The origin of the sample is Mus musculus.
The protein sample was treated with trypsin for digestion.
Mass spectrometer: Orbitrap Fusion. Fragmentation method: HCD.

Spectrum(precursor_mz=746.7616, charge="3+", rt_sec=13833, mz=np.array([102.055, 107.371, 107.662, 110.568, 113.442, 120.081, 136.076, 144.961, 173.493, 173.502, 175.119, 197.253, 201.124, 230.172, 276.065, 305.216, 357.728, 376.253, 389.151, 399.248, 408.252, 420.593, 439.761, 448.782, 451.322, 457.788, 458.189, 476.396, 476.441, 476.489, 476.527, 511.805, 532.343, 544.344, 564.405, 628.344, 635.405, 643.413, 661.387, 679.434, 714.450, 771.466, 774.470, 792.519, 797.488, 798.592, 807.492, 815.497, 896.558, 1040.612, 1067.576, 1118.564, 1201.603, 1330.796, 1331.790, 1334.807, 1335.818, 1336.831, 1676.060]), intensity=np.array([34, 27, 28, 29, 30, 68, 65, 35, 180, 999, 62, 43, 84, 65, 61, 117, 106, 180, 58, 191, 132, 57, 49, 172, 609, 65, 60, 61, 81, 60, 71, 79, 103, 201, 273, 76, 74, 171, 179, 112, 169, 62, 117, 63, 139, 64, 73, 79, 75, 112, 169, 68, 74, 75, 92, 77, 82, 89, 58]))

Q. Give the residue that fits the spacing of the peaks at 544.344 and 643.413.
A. A residue mass of 99.068, that of valine (V), matches the observed gap of 99.069.

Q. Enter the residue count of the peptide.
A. A total of 16 residues.

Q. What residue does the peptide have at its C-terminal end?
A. That is lysine (K).

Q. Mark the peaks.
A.
m/z 451.32: y1 +K[TMTpro]
m/z 564.41: y2 +L
m/z 679.43: y3 +N[Deamidated]
m/z 792.52: y4 +L
m/z 1067.58: y6 +C[Carbamidomethyl]D
m/z 376.25: b1 +[TMTpro]-A
m/z 544.34: b3 +PA
m/z 643.41: b4 +V
m/z 714.45: b5 +A
m/z 815.50: b6 +T
m/z 797.49: b6-18
m/z 896.56: b7-18
m/z 1040.61: b9-18
m/z 389.15: internal IC[Carbamidomethyl]D
m/z 305.22: intact tag

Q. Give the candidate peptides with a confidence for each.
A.
- [TMTpro]-APAVATVGSIC[Carbamidomethyl]DLN[Deamidated]LK[TMTpro], probability 0.99